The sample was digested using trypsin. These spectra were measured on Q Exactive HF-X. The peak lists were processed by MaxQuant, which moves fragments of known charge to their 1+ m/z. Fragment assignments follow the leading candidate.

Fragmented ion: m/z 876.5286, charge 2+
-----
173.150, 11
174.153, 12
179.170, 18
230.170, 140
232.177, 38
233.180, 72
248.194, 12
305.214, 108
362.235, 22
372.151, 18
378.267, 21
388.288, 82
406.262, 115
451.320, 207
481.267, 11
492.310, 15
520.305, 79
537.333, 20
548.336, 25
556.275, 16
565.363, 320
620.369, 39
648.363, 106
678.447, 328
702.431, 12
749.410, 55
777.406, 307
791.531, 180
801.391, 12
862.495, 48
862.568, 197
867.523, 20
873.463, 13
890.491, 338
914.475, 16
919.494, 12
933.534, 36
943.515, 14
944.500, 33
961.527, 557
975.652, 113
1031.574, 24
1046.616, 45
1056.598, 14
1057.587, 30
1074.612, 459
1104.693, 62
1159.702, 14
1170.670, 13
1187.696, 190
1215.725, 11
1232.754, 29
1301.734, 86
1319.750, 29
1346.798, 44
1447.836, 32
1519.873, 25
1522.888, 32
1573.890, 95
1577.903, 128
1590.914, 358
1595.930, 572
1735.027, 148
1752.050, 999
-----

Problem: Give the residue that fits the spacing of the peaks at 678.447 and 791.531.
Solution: A difference of 113.084 is observed; it matches leucine or isoleucine (L/I), residue mass 113.084.

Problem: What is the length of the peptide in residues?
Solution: 10 residues in total.

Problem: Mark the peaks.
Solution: 451.320 (y(1) +K[TMTpro]) | 565.363 (y(2) +N) | 678.447 (y(3) +I) | 791.531 (y(4) +I) | 862.568 (y(5) +A) | 975.652 (y(6) +L) | 1104.693 (y(7) +E) | 1232.754 (y(8) +Q) | 1346.798 (y(9) +N) | 406.262 (b(1) +[TMTpro]-T) | 520.305 (b(2) +N) | 648.363 (b(3) +Q) | 777.406 (b(4) +E) | 890.491 (b(5) +L) | 961.527 (b(6) +A) | 1074.612 (b(7) +I) | 1187.696 (b(8) +I) | 1301.734 (b(9) +N) | 548.336 (y(2)-17) | 1215.725 (y(8)-17) | 873.463 (b(5)-17) | 943.515 (b(6)-18) | 944.500 (b(6)-17) | 1056.598 (b(7)-18) | 1057.587 (b(7)-17) | 1170.670 (b(8)-17) | 378.267 (a(1)) | 492.310 (a(2)) | 620.369 (a(3)) | 749.410 (a(4)) | 862.495 (a(5)) | 933.534 (a(6)) | 1046.616 (a(7)) | 1159.702 (a(8)) | 867.523 (precursor-18^2) | 1752.050 (precursor) | 372.151 (int(NQE)) | 305.214 (cleaved tag)

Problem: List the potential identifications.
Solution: [TMTpro]-TNQELAIINK[TMTpro]
Chance of being right: 99%
Alternatives: none

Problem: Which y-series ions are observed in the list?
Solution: y1, y2, y3, y4, y5, y6, y7, y8 and y9.

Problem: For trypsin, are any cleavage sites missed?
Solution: Missed sites: 0.

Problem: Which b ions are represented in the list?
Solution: b1, b2, b3, b4, b5, b6, b7, b8 and b9.